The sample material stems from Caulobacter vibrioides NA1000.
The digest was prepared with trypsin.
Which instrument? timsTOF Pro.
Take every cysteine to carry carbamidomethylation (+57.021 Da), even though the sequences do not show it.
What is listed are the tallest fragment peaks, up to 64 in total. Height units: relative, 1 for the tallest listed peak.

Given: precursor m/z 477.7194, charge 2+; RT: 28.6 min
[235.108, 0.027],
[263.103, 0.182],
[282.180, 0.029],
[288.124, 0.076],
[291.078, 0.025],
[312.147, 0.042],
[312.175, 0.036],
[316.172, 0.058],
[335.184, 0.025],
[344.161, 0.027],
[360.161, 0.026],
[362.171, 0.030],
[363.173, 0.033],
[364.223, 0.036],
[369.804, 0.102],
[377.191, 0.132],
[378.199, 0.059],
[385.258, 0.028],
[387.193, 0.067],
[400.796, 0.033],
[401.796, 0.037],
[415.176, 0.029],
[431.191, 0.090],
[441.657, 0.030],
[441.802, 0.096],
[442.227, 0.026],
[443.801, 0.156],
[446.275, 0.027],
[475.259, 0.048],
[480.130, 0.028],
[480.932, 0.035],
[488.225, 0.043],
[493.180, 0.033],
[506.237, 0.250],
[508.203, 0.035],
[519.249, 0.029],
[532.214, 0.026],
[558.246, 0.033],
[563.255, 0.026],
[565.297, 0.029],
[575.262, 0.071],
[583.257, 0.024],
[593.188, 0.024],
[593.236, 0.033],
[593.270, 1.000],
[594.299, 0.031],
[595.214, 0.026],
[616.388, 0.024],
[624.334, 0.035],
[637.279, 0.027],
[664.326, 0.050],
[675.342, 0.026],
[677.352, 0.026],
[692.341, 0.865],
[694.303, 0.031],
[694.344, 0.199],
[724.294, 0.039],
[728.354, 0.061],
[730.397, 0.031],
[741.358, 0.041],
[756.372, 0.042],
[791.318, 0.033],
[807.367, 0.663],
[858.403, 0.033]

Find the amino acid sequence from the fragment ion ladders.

Precursor neutral mass is 953.424 Da (m/z 477.7194, charge state 2+).

Reading from the C-terminal end, the y series starts at water plus a proton (19.018):
y? 377.191: +358.173 = a gap of unknown composition
y? 506.237: +129.046 = E
y? 593.270: +87.033 = S
y? 692.341: +99.071 = V
y? 807.367: +115.026 = D
The last y ion falls 147.06 short of MH+, which corresponds to F

b ladder from the N-terminus, baseline proton = 1.007:
b2 263.103: +262.096 = a gap that fits D + F, or M + M (order open)
b3 362.171: +99.068 = V

These steps get as far as FDVSE(358.173 Da), leaving the gaps open.

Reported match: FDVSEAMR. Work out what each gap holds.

- AMR: calculated 358.179, observed 358.173
Whole peptide: calculated 953.428 Da, measured 953.424.

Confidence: 99%
Labelled peaks: {"593.270": "y5", "692.341": "y6", "807.367": "y7", "506.237": "y4", "263.103": "b2", "377.191": "y3", "431.191": "b4-18", "575.262": "y5-18", "488.225": "y4-18", "362.171": "b3", "344.161": "b3-18", "235.108": "a2"}